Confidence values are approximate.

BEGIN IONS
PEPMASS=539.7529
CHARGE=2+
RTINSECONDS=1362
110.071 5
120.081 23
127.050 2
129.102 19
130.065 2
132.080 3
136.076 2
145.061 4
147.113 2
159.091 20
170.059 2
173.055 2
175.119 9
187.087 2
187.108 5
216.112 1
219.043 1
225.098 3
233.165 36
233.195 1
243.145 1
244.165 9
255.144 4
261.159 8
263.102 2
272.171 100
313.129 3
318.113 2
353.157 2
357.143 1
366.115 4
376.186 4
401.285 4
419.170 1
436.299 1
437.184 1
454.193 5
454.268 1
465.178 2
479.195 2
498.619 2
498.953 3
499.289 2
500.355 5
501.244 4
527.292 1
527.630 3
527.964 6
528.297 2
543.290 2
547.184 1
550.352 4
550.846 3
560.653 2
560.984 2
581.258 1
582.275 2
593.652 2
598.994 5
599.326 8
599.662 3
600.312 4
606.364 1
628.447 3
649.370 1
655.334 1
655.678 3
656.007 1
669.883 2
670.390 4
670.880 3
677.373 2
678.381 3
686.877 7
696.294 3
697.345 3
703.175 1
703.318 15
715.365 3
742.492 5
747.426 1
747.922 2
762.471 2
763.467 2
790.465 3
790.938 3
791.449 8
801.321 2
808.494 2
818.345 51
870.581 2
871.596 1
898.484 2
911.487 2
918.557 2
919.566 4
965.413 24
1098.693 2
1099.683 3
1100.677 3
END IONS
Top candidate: IFDCVNDPR (very strong, 99%)
Theoretical neutral mass: 1077.4913 Da
Precursor mass error: -0.1 ppm
Matched intensity: 53%
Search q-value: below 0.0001
Protein match: Methylmalonyl-CoA carboxytransferase (Amuc_2034, B2UP73)
Residues: 115-123
Taxon: Akkermansia muciniphila
Observed mass: 1077.491 Da
Fragment assignments:
immonium F: 120.081
y1: 175.119
int. DC: 219.043
a2: 233.165
y2-NH3: 255.144
b2: 261.159
int. FD: 263.102
y2: 272.171
int. DCV: 318.113
b3: 376.186
int. FDCV: 465.178
b4: 479.195
y4: 501.244
y5: 600.312
y6: 703.318
y7-NH3: 801.321
y7: 818.345
y8: 965.413
Probable co-eluting peptide: DGWDVSHQEPMKNKVLLR/4 at m/z 538.78, with b2 173.055, y3 401.285, y4 500.355, y5 628.447, y6 742.492

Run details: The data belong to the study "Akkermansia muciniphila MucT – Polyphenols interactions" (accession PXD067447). The specimen is from Akkermansia muciniphila ATCC BAA-835. Conditions of this sample: strain: MucT (ATCC BAA-835); material: cells; medium: basal medium; treatment: vehicle control; time: 21 h. Protease used: trypsin. Recorded with HCD fragmentation (instrument: Orbitrap Exploris 480).